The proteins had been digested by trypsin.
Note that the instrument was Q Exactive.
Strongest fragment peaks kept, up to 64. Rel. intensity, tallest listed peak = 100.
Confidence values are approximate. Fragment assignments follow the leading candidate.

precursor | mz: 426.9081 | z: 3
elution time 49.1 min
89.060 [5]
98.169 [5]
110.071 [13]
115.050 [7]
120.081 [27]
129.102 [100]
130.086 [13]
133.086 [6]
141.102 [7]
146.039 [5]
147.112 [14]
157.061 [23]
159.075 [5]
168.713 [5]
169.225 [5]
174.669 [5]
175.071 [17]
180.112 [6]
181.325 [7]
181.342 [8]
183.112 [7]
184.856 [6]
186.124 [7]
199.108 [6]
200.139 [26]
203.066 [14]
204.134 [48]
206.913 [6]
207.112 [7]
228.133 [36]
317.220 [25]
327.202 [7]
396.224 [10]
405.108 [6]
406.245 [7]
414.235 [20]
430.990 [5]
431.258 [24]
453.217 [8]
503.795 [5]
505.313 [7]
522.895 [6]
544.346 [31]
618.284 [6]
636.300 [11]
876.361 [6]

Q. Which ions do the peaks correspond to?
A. 147.112: y1; 204.134: y2; 317.220: y3; 431.258: y4; 544.346: y5; 203.066: b2; 636.300: b6; 129.102: y1-H2O; 130.086: y1-NH3; 186.124: y2-H2O; 414.235: y4-NH3; 618.284: b6-H2O; 175.071: a2; 327.202: int(VLN); 120.081: imm F

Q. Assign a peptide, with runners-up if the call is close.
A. SDAKSFVLNLGK
Estimated confidence: secure

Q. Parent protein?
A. Galectin-1 (Lgals1, P16045), residues 26 to 37.

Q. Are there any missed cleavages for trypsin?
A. After K4; 1 in total.